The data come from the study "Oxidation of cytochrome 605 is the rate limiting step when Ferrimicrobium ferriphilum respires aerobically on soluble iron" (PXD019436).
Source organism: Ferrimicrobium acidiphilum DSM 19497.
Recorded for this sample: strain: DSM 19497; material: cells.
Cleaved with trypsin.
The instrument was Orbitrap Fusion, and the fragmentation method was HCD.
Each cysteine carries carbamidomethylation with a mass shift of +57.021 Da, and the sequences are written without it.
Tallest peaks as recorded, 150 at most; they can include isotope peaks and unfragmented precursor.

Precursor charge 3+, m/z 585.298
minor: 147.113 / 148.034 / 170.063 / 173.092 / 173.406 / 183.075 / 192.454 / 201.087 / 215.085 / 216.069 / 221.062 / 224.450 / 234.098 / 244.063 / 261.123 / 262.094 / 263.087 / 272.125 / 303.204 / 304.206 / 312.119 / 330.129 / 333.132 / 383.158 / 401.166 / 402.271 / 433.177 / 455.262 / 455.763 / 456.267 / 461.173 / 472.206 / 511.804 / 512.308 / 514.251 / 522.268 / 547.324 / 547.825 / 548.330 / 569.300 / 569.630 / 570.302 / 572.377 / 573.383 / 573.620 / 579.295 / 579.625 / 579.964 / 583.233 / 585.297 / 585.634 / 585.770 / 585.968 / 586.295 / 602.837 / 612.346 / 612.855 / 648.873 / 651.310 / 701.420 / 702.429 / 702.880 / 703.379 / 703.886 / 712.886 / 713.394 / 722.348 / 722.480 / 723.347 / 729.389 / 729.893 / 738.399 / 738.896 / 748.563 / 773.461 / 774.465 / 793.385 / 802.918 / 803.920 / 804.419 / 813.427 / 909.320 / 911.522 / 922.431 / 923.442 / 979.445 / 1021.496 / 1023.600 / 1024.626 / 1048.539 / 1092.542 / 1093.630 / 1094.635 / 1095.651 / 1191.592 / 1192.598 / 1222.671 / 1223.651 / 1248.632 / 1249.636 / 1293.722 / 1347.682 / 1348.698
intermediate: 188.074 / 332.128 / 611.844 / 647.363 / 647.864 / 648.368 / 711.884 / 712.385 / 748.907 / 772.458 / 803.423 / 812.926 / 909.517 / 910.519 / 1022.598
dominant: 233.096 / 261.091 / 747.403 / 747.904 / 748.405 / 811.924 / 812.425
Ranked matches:
1. MQ(deam)AEAEALHAEGIVGVK (prob. 99%)
Explained intensity: 89%; Cleavages seen: 14 of 16; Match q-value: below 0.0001; Protein match: Heavy metal-binding domain-containing protein (FEAC_28580, A0A0D8FQK1); Location: 216-232; Taxon: Ferrimicrobium acidiphilum; Observed mass: 1752.872 Da; Order taken from the database: G12-I13, G15-V16
Assigned peaks:
ion	m/z
y15(2+)	747.403
y15(2+) M+1	747.904
y15(2+) M+2	748.405
y16(2+) M+1	812.425
y16(2+)	811.924
a2	233.096
b2	261.091
y13(2+)	647.363
y9	909.517
y14(2+) M+1	712.385
y16(2+) M+2	812.926
y13(2+) M+1	647.864
y14(2+)	711.884
y8	772.458
y9 M+1	910.519
y10	1022.598
y12(2+)	611.844
y15(2+) M+3	748.907
y16-18(2+) M+1	803.423
y13(2+) M+2	648.368
b3	332.128
y16-18(2+)	802.918
y12(2+) M+1	612.346
y11(2+)	547.324
y9(2+)	455.262
y8 M+1	773.461
p(3+)	585.297
int. Q(deam)A	201.087
y7	701.420
y3	303.204
y11	1093.630
y14(2+) M+2	712.886
y16-18(2+) M+2	803.920
y10 M+1	1023.600
y11(2+) M+1	547.825
y14-18(2+) M+1	703.379
y1	147.113
p(3+) M+1	585.634
int. AEA	272.125
p-17(3+) M+1	579.964
y16(2+) M+3	813.427
b2 M+1	262.094
y12-18(2+)	602.837
p-17(3+)	579.625
y9(2+) M+1	455.763
y14-18(2+)	702.880
p(3+) M+2	585.968
int. Q(deam)AEA	401.166
y4	402.271
y6	572.377
y12	1222.671
y15-17(2+)	738.896
y11 M+1	1094.635
y14-18(2+) M+2	703.886
b4	461.173
int. Q(deam)A-28	173.092
int. Q(deam)AE-18	312.119
y13	1293.722
a2 M+1	234.098
y9 M+2	911.522
y10(2+) M+1	512.308
int. Q(deam)AE	330.129
y10(2+)	511.804
y16-18(2+) M+3	804.419
b2-17	244.063
y8 M+2	774.465
y7 M+1	702.429
y9(2+) M+2	456.267
y3 M+1	304.206
b3 M+1	333.132
y13(2+) M+3	648.873
y15-18(2+)	738.399
a4	433.177
y11(2+) M+2	548.330
y6 M+1	573.383
p-18(3+)	579.295
y14(2+) M+3	713.394